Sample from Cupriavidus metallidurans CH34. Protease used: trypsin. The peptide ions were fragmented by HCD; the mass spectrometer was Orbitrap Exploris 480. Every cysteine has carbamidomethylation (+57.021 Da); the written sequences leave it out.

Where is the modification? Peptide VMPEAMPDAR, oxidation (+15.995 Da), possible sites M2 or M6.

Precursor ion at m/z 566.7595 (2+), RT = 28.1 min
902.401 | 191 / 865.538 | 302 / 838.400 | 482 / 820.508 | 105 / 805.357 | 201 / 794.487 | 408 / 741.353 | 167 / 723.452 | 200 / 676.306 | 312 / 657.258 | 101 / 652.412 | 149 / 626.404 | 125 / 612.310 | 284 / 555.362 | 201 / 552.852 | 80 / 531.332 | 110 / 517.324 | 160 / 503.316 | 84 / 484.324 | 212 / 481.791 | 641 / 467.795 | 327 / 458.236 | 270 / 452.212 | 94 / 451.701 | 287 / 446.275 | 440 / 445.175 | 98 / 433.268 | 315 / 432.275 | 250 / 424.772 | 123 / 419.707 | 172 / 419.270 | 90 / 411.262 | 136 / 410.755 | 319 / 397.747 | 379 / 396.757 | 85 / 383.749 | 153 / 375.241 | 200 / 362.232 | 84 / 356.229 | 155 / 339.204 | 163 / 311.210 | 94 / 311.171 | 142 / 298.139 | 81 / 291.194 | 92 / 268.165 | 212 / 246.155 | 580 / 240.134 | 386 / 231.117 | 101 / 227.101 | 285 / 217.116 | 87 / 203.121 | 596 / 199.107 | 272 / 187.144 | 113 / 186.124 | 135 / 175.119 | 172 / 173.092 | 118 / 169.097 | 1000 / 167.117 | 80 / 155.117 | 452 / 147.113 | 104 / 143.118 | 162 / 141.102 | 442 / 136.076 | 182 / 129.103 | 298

Checked against y8²⁺ at 451.701, y6 at 676.306 and y7 at 805.357: M6 fits, no fit for M2. The modification is located at M6, i.e. VMPEAM(ox)PDAR.

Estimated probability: 99%
Matched peaks: 175.119 [y1], 203.121 [a2], 231.117 [b2], 246.155 [y2], 419.707 [y8-CH4SO²⁺], 451.701 [y8²⁺], 458.236 [y4], 612.310 [y6-CH4SO], 676.306 [y6], 741.353 [y7-CH4SO], 805.357 [y7], 838.400 [y8-CH4SO], 902.401 [y8]